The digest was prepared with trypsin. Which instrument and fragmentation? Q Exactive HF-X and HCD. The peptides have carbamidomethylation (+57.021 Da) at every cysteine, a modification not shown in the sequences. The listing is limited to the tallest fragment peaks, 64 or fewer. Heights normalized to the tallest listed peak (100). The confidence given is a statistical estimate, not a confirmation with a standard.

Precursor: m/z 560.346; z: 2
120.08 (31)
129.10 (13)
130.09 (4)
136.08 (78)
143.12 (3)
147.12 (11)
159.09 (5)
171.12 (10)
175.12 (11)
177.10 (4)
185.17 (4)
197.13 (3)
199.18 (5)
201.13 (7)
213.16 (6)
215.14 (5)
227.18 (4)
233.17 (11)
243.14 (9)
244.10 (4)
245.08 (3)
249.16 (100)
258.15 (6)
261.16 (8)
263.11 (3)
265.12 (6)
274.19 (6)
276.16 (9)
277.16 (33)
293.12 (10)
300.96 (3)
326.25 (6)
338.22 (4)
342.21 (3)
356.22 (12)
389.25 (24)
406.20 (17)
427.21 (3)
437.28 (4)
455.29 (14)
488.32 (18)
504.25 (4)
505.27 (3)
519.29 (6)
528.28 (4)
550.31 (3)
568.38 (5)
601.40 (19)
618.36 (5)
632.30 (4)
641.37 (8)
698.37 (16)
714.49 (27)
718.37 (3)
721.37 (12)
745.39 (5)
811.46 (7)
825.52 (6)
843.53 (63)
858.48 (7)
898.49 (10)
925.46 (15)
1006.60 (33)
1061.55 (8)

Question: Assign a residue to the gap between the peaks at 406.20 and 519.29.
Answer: gap=113.09; residue=leucine or isoleucine (L/I); residue mass=113.08

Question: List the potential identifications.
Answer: IYEILVLEK
Match probability: 99%

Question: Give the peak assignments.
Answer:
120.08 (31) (none)
129.10 (13) (y1-H2O)
130.09 (4) (y1-NH3)
136.08 (78) (imm. Y)
143.12 (3) (none)
147.12 (11) (y1)
159.09 (5) (none)
171.12 (10) (none)
175.12 (11) (none)
177.10 (4) (none)
185.17 (4) (internal-LV-CO)
197.13 (3) (none)
199.18 (5) (internal-IL-CO)
201.13 (7) (none)
213.16 (6) (internal-LV)
215.14 (5) (internal-EI-CO)
227.18 (4) (internal-IL)
233.17 (11) (none)
243.14 (9) (internal-EI)
244.10 (4) (none)
245.08 (3) (none)
249.16 (100) (a2)
258.15 (6) (y2-H2O)
261.16 (8) (none)
263.11 (3) (none)
265.12 (6) (internal-YE-CO)
274.19 (6) (none)
276.16 (9) (y2)
277.16 (33) (b2)
293.12 (10) (internal-YE)
300.96 (3) (none)
326.25 (6) (internal-ILV)
338.22 (4) (none)
342.21 (3) (internal-VLE)
356.22 (12) (internal-EIL)
389.25 (24) (y3)
406.20 (17) (b3)
427.21 (3) (none)
437.28 (4) (none)
455.29 (14) (internal-EILV)
488.32 (18) (y4)
504.25 (4) (none)
505.27 (3) (none)
519.29 (6) (b4)
528.28 (4) (none)
550.31 (3) (none)
568.38 (5) (none)
601.40 (19) (y5)
618.36 (5) (none)
632.30 (4) (none)
641.37 (8) (none)
698.37 (16) (none)
714.49 (27) (y6)
718.37 (3) (none)
721.37 (12) (none)
745.39 (5) (none)
811.46 (7) (none)
825.52 (6) (y7-H2O)
843.53 (63) (y7)
858.48 (7) (none)
898.49 (10) (none)
925.46 (15) (none)
1006.60 (33) (y8)
1061.55 (8) (none)
Further peaks fit a co-eluting peptide: IGADFLYSLGTLHDR/3 at m/z 559.97, with b2 171.12; y1 175.12; y3 427.21; b5 504.25; y6 698.37; y7 811.46; y8 898.49; y9 1061.55